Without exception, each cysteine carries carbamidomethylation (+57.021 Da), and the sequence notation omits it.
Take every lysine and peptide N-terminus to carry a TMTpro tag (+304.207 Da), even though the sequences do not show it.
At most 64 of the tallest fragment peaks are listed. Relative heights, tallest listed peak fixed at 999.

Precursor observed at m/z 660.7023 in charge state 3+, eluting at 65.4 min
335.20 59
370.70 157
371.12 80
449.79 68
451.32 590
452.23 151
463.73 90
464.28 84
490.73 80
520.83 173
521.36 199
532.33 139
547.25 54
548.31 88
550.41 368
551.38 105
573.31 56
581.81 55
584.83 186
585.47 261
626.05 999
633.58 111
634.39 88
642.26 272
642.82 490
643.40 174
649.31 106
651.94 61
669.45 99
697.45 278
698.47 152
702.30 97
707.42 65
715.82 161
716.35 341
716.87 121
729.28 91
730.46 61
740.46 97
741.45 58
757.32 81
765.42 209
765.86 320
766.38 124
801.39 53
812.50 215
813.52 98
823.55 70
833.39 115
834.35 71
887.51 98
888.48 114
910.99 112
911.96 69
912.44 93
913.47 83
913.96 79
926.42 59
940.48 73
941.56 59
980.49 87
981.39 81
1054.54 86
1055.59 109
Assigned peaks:
451.32 y1 +K
550.41 y2 +V
697.45 y3 +F
812.50 y4 +D
940.48 y5 +Q
1054.54 y6 +N
532.33 b2 +QV
669.45 b3 +H
335.20 b3++
740.46 b4 +A
370.70 b4++
926.42 b5 +W
463.73 b5++
520.83 b6++ +N
584.83 b7++ +Q
642.82 b8++ +D
716.35 b9++ +F
765.86 b10++ +V
452.23 y1 isotope
551.38 y2 isotope
698.47 y3 isotope
741.45 b4 isotope
813.52 y4 isotope
Top candidate: QVHAWNQDFVK
Confidence in the match: 0.99
Modifications: only the fixed ones
Chemical formula: C79[13C]14H140N20[15N]4O23
Calculated mass: 1979.0874 Da
Intensity explained: 46%
Bond coverage: 9 of 10
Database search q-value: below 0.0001

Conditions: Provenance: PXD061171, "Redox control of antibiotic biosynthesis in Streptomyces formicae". Taxon: Streptomyces formicae. Sample conditions: material: whole-cell biomass; medium: SFM agar; time: 5 days growth. Protein cleavage by trypsin. The spectra come from Orbitrap Eclipse, and fragmentation was by CID. Fragment masses are of low resolution, good to about 0.5 m/z.